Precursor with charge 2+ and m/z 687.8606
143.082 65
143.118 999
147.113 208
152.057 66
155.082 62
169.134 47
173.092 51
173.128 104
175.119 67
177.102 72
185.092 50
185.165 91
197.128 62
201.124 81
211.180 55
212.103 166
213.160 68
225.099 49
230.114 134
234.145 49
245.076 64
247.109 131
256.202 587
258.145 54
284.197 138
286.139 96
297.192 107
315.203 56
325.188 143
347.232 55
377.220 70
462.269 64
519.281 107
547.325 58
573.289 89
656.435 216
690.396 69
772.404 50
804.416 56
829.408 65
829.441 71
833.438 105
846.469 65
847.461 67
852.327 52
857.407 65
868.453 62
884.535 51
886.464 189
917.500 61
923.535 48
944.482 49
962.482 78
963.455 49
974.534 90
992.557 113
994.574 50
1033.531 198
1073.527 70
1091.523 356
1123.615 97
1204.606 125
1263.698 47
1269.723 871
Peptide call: (cam)-ILEETNVSLGDK
Probability: 75%
Measured neutral mass: 1373.707 Da
Assigned peaks:
143.118  a1
147.113  y1
256.202  a2
258.145  internal SLG
284.197  b2
286.139  internal LGD
519.281  y5
833.438  y8
962.482  y9
1091.523  y10
1204.606  y11

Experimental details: Sample organism: Mus musculus. Recorded for this sample: strain: NOD; material: pancreatic islets. enzyme=trypsin. Instrument used: timsTOF. Charge deconvolution was applied to those fragments whose charge was readable.